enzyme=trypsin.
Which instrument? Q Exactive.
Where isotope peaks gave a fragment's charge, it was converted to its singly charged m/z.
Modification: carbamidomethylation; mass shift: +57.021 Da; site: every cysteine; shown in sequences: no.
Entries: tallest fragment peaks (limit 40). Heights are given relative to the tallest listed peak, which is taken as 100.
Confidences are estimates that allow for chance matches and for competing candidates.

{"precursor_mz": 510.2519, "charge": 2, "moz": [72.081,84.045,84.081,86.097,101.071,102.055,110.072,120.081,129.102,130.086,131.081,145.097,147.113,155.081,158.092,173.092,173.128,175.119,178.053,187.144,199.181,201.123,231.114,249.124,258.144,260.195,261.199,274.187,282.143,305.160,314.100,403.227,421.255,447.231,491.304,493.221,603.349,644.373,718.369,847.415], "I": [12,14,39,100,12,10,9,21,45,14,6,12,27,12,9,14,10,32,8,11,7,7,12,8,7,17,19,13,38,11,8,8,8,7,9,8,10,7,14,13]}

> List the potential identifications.
1. ATEDSLEVR - 0.99

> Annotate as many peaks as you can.
72.081 [imm(V)], 84.045 [imm(E-H2O)], 86.097 [imm(L/I)], 102.055 [imm(E)], 145.097 [a2], 155.081 [b2-H2O], 158.092 [y1-NH3], 173.092 [b2], 175.119 [y1], 274.187 [y2], 403.227 [y3], 603.349 [y5], 718.369 [y6], 847.415 [y7]

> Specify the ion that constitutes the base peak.
At m/z 86.097: imm(L/I), corresponding to the immonium ion of leucine or isoleucine.